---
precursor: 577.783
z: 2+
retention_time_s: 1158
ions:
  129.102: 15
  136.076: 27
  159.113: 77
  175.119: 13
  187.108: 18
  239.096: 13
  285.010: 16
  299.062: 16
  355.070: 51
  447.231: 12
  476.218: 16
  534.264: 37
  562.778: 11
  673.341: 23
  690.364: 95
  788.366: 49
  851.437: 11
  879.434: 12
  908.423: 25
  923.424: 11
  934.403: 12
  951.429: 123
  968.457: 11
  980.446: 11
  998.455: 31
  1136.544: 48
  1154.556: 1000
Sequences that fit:
1. SVYDRSSQGR - almost certain, 99%
Molecular formula: C46H75N17O18; Share of listed intensity explained: 85%; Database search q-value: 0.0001; Source protein: Regulator of nonsense transcripts 1 (UPF1, Q92900); Position in protein: 956-965
Peak labels: Y immonium = 136.076, a_2 = 159.113, y_1 = 175.119, b_2 = 187.108, y_4 = 447.231, y_8-NH3++ = 476.218, y_5 = 534.264, y_6-NH3 = 673.341, y_6 = 690.364, y_7-NH3 = 788.366, b_8 = 923.424, y_8-NH3 = 951.429, y_8 = 968.457, b_9 = 980.446, precursor = 1154.556

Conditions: Sample organism: Homo sapiens. Note that the peptides were measured with no protease digestion. Run on Orbitrap Fusion.